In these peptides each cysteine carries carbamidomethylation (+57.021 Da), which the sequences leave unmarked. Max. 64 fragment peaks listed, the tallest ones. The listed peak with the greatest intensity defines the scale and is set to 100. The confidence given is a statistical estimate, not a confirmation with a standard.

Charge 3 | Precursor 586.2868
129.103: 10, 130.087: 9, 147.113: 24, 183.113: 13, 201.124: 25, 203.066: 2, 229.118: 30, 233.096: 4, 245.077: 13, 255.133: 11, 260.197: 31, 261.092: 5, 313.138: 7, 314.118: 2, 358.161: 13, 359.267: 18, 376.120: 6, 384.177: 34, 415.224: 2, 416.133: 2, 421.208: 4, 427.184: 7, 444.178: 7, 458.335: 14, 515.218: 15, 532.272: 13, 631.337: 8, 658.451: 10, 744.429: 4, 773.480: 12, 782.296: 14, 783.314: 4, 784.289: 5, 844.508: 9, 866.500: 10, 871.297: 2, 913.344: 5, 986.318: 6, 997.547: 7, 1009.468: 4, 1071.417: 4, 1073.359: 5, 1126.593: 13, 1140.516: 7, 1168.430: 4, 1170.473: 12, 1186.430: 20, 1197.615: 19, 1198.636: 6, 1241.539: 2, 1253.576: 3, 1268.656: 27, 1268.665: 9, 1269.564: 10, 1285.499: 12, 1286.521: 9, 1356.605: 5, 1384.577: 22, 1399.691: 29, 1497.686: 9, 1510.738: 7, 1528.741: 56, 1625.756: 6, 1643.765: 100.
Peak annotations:
* 147.113 = y1 +K
* 260.197 = y2 +L
* 359.267 = y3 +V
* 458.335 = y4 +V
* 658.451 = y6 +SI
* 773.480 = y7 +D
* 844.508 = y8 +A
* 1126.593 = y10 +E[Cation:Na]M
* 1197.615 = y11 +A
* 1268.656 = y12 +A
* 1399.691 = y13 +M
* 1528.741 = y14 +E
* 1643.765 = y15 +D
* 229.118 = b2 +LD
* 358.161 = b3 +E
* 782.296 = b7
* 913.344 = b8 +M
* 1186.430 = b11 +ADS
* 129.103 = y1-H2O
* 130.087 = y1-NH3
* 1510.738 = y14-H2O
* 1625.756 = y15-H2O
* 1168.430 = b11-H2O
* 201.124 = a2
* 203.066 = int DS
* 233.096 = int EM-CO
* 245.077 = int DE
* 261.092 = int EM
* 376.120 = int DEM
Best candidate: LDEMAAEMADSIVVLK + a sodium ion in place of a proton (+21.982 Da) (site open) - strong
Precursor neutral mass: 1755.839 Da

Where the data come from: Organisms in this study: Spodoptera frugiperda and Trichoplusia ni. Experimental condition: strain: High Five; material: cells; extract: tryptic peptides, high pH reversed-phase prefractionated; method: MaxQuant Andromeda peak list, HCD FTMS. The digest was prepared with trypsin. The peak lists were processed by MaxQuant, which moves fragments of known charge to their 1+ m/z.